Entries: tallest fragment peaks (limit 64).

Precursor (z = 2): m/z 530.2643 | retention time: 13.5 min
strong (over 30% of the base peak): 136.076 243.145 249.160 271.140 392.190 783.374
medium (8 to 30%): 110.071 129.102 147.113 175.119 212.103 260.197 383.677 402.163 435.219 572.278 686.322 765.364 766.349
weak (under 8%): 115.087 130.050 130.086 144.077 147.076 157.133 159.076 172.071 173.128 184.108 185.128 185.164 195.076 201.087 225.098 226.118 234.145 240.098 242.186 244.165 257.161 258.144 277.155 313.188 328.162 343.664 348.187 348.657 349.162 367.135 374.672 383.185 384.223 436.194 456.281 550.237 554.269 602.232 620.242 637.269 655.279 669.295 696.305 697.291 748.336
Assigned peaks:
y1 +K 147.113
y2 +S 234.145
y3 +N 348.187
y4 +S 435.219
y5 +H 572.278
y6 +N 686.322
y6^2+ 343.664
y7 +P 783.374
y7^2+ 392.190
b2 +YI 277.155
y1-H2O 129.102
y1-NH3 130.086
y5-H2O 554.269
y6-NH3 669.295
y7-H2O 765.364
y7-NH3 766.349
y7-H2O^2+ 383.185
y7-NH3^2+ 383.677
a2 249.160
int PN-CO 184.108
int PN 212.103
int HS 225.098
int PNH 349.162
int PNHS 436.194
int PNHSN 550.237
int PNHSNS 637.269
immonium H 110.071
immonium Y 136.076
Proposed peptide: YIPNHSNSK, probability 0.99
PTMs: none | Formula: C46H70N14O15 | Precursor mass error: -0.4 ppm | Cleavages seen: 7 of 8 | Organism: Bos taurus

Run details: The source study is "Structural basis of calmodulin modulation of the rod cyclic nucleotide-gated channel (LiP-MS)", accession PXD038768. This one is from Bos taurus. Recorded for this sample: material: rod outer segment membranes. Proteolysis was carried out with trypsin. Measured on Orbitrap Exploris 480 (HCD).